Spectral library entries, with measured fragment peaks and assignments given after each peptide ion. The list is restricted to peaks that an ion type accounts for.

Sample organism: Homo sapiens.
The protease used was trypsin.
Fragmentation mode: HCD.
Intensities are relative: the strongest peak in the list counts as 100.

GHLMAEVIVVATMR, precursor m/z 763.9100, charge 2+
110.071	9	imm H
158.092	3	y1-NH3
167.093	9	a2
175.119	7	y1
195.088	97	b2
201.124	100	internal-EV-CO
229.119	36	internal-EV
251.151	4	internal-HL
290.161	7	b3-H2O
300.157	4	internal-AEV
308.172	89	b3
439.216	7	b4
478.246	6	y4
510.247	9	b5
639.287	7	b6
676.376	19	y6
738.360	20	b7
789.472	30	y7
888.531	23	y8
1017.576	31	y9
1088.611	50	y10
1219.653	83	y11
1332.739	40	y12
Probability: 99%

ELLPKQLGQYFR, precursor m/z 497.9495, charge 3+
120.082	11	imm F
136.076	7	imm Y
175.120	18	y1
186.088	3	internal-GQ
215.140	49	a2
225.124	12	b2-H2O
226.156	46	internal-PK
243.135	26	b2
322.190	20	y2
338.208	8	b3-H2O
354.216	20	internal-PKQ
379.547	17	y9³⁺
467.299	12	internal-LPKQ
485.253	50	y3
511.779	3	y8-NH3²⁺
520.291	23	y8²⁺
524.320	10	internal-PKQLG
560.305	18	y9-NH3²⁺
568.817	100	y9²⁺
596.287	7	y4-NH3
613.312	26	y4
616.849	8	y10-NH3²⁺
625.364	15	y10²⁺
625.864	15	y10²⁺ M+1
652.378	9	internal-PKQLGQ
653.305	4	y5-NH3
670.333	60	y5
691.415	12	b6-H2O
783.417	34	y6
894.450	17	y7-NH3
911.477	61	y7
1039.565	9	y8
Probability: 99%